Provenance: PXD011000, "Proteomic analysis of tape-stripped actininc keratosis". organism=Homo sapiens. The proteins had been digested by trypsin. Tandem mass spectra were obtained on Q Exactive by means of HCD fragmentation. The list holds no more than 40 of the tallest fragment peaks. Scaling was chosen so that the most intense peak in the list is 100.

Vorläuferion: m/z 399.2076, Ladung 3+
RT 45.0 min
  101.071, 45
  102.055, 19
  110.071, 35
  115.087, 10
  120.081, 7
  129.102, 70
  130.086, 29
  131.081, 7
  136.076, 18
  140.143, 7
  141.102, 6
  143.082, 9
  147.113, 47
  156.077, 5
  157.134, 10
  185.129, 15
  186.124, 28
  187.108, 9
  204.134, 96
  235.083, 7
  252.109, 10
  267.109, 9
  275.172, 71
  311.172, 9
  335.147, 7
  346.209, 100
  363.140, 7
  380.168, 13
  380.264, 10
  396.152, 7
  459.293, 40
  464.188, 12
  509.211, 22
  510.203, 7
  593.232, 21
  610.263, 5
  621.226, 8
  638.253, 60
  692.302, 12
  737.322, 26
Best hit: [+57.0215]-ANHEEVLAAGK (likely, 65%) / ANH[+57.0215]EEVLAAGK (long shot, 10%)
Ions assigned for the leading candidate:
  101.071, 45 [a1]
  102.055, 19 [immonium E]
  110.071, 35 [immonium H]
  115.087, 10 [int. AA-CO]
  120.081, 7 [unknown]
  129.102, 70 [y1-H2O]
  130.086, 29 [y1-NH3]
  131.081, 7 [unknown]
  136.076, 18 [unknown]
  140.143, 7 [unknown]
  141.102, 6 [unknown]
  143.082, 9 [int. AA]
  147.113, 47 [y1]
  156.077, 5 [unknown]
  157.134, 10 [int. LA-CO]
  185.129, 15 [int. LA]
  186.124, 28 [y2-H2O]
  187.108, 9 [y2-NH3]
  204.134, 96 [y2]
  235.083, 7 [unknown]
  252.109, 10 [int. NH]
  267.109, 9 [int. HE]
  275.172, 71 [y3]
  311.172, 9 [unknown]
  335.147, 7 [unknown]
  346.209, 100 [y4]
  363.140, 7 [b3-NH3]
  380.168, 13 [b3]
  380.264, 10 [unknown]
  396.152, 7 [int. HEE]
  459.293, 40 [y5]
  464.188, 12 [unknown]
  509.211, 22 [b4]
  510.203, 7 [unknown]
  593.232, 21 [unknown]
  610.263, 5 [unknown]
  621.226, 8 [b5-NH3]
  638.253, 60 [b5]
  692.302, 12 [unknown]
  737.322, 26 [b6]